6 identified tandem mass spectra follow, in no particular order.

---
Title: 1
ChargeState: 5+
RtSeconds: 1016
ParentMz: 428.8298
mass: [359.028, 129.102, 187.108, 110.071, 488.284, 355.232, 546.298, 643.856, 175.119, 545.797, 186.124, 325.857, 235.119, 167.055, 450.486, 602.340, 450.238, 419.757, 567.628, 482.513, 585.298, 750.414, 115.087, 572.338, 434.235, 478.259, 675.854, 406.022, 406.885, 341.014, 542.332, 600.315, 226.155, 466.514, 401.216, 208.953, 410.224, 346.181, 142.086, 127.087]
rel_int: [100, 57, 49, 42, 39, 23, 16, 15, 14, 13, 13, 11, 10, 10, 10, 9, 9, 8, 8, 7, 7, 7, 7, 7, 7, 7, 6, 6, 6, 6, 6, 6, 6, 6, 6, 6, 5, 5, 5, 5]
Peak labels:
- 175.12: y1
- 355.23: y5²⁺
- 419.76: y6²⁺
- 488.28: y7²⁺
- 325.86: y7³⁺
- 545.80: y8²⁺
- 602.34: y9²⁺
- 675.85: y10²⁺
- 567.63: y13³⁺
- 346.18: b6²⁺
- 643.86: y10-CH4SO²⁺
- 187.11: a2
- 110.07: imm. H
- 546.30: y8²⁺+i
Match: DVKPHNVM(+15.99)IDHEHRKLR - confident, 99%

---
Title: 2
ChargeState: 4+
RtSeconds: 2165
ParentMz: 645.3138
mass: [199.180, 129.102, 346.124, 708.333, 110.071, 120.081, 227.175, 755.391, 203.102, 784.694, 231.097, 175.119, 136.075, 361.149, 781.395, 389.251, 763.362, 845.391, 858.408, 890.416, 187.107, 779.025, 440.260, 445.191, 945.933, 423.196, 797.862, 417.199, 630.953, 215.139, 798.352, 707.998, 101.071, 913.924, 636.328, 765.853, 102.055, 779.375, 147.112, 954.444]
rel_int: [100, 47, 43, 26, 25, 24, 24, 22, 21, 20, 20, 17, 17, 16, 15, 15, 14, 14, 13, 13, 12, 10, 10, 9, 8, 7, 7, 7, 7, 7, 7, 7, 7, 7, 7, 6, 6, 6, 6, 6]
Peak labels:
- 175.12: y1
- 389.25: y3
- 708.33: y6
- 845.39: y7
- 423.20: y7²⁺
- 797.86: y13²⁺
- 890.42: y15²⁺
- 954.44: y16²⁺
- 708.00: y18³⁺
- 784.69: y20³⁺
- 227.18: b2
- 781.40: y7-CH4SO
- 765.85: y13-CH4SO²⁺
- 945.93: y16-NH3²⁺
- 199.18: a2
- 203.10: TE-CO internal
- 215.14: IT internal
- 231.10: TE internal
- 346.12: TED internal
- 445.19: TEDV internal
- 101.07: imm. Q
- 102.06: imm. E
- 110.07: imm. H
- 120.08: imm. F
Match: LITEDVQGKNC(+57.02)LTNFHGM(+15.99)DLTR - probable, 90%

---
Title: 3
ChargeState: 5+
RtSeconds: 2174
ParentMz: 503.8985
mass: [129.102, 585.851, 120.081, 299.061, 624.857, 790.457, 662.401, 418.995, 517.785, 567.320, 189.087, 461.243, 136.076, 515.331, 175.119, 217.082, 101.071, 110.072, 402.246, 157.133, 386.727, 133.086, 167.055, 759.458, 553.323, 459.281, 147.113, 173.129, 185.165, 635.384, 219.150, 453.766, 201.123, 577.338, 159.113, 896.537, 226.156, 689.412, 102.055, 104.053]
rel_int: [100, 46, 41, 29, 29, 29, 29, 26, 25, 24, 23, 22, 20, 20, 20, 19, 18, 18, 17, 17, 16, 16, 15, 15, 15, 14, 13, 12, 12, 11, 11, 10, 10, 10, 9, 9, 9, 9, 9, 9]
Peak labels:
- 147.11: y1
- 585.85: y11²⁺
- 635.38: y12²⁺
- 461.24: b8²⁺
- 517.79: b9²⁺
- 567.32: b10²⁺
- 790.46: b22³⁺
- 129.10: y1-H2O
- 577.34: y11-NH3²⁺
- 201.12: a2
- 101.07: imm. Q
- 110.07: imm. H
Match: LDKAQIHDLVLVGGSTRIPKVQK - probable, 90%

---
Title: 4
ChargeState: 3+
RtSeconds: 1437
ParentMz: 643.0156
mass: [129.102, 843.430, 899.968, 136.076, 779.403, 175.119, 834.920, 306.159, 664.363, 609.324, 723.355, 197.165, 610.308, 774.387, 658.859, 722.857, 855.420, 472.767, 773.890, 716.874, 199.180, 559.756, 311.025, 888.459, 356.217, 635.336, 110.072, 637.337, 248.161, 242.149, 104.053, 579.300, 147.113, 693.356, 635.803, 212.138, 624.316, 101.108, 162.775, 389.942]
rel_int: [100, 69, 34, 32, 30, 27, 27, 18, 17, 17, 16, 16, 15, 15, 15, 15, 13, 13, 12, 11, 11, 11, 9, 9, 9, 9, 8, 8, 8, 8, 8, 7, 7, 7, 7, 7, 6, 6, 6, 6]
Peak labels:
- 175.12: y1
- 472.77: y7²⁺
- 722.86: y11²⁺
- 779.40: y12²⁺
- 843.43: y13²⁺
- 899.97: y14²⁺
- 834.92: y13-NH3²⁺
- 101.11: a1
- 637.34: p-NH3³⁺
- 723.36: y11²⁺+i
Match: KIQINQEEERLKNER - probable, 90%

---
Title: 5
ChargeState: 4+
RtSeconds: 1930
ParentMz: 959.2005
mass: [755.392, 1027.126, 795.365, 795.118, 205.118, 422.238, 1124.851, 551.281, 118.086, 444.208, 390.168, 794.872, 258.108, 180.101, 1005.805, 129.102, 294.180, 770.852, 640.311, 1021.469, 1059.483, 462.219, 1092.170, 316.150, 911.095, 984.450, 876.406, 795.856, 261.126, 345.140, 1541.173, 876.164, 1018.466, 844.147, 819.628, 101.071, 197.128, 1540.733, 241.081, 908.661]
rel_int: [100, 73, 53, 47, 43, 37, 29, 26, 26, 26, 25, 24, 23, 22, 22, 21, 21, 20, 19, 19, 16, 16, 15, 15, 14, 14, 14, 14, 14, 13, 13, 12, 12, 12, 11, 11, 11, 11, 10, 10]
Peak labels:
- 118.09: y1
- 205.12: y2
- 462.22: y4
- 755.39: y7
- 261.13: b2
- 390.17: b3
- 640.31: b5
- 1027.13: b30³⁺
- 1059.48: b31³⁺
- 1124.85: b33³⁺
- 316.15: y3-H2O
- 444.21: y4-H2O
- 197.13: b2-CH4SO
- 770.85: b16-H2O²⁺
- 258.11: QE internal
- 294.18: PPV internal
- 345.14: QES internal
- 422.24: PPVQ internal
- 551.28: PPVQE internal
- 101.07: imm. Q
Match: LM(+15.99)ELHGEGSSSGKATGDETGAKVERADGYEPPVQESV - probable, 90%

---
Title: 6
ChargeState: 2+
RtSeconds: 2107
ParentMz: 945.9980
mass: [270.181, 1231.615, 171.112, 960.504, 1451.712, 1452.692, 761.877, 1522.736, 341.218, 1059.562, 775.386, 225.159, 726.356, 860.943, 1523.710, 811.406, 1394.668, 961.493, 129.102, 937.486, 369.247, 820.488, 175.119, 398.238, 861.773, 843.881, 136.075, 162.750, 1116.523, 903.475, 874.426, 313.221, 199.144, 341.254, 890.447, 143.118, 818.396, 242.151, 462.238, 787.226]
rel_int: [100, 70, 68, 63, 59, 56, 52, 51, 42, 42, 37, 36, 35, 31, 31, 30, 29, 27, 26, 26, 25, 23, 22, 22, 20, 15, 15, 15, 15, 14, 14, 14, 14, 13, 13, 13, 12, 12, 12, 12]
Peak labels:
- 175.12: y1
- 775.39: y7
- 903.48: y8
- 960.50: y9
- 1059.56: y10
- 1231.62: y12
- 1394.67: y13
- 1451.71: y14
- 726.36: y14²⁺
- 1522.74: y15
- 761.88: y15²⁺
- 811.41: y16²⁺
- 860.94: y17²⁺
- 171.11: b2
- 270.18: b3
- 369.25: b4
- 143.12: a2
- 341.25: a4
- 937.49: p-NH3²⁺
- 199.14: VV internal
- 341.22: AVVA internal
- 136.08: imm. Y
Match: VAVVAGYGDVGKGC(+57.02)AQALR - confident, 99%

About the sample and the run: Origin (species): Homo sapiens. The enzyme used for digestion was trypsin. Spectra from Orbitrap Exploris 240, fragmentation method HCD.